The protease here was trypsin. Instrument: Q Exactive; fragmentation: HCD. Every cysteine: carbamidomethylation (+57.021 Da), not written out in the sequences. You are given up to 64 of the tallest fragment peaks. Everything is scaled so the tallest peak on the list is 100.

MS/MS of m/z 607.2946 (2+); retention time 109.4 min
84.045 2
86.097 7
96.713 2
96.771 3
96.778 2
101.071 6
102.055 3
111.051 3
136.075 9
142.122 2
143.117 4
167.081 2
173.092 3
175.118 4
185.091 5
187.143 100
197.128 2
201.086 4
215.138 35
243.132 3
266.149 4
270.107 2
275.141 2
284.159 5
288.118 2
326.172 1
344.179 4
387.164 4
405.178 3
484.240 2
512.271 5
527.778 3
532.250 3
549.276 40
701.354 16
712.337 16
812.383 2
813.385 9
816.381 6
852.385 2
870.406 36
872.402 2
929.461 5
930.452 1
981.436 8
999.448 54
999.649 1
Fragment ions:
  175.118 y1 +R
  549.276 y4 +PNY
  712.337 y5 +Y
  813.385 y6 +T
  870.406 y7 +G
  999.448 y8 +E
  215.138 b2 +TL
  344.179 b3 +E
  532.250 y4-NH3
  981.436 y8-H2O
  197.128 b2-H2O
  326.172 b3-H2O
  484.240 b5-H2O
  187.143 a2
  243.132 internal LE
  270.107 internal EGT-H2O
  288.118 internal EGT
  84.045 immonium E-H2O
  86.097 immonium L/I
  102.055 immonium E
  136.075 immonium Y
Interpretation: TLEGTYPNYR
Estimated probability: 0.99
Formula: C54H80N14O18
Precursor error: -2.4 ppm
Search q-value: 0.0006
Observed mass: 1212.575 Da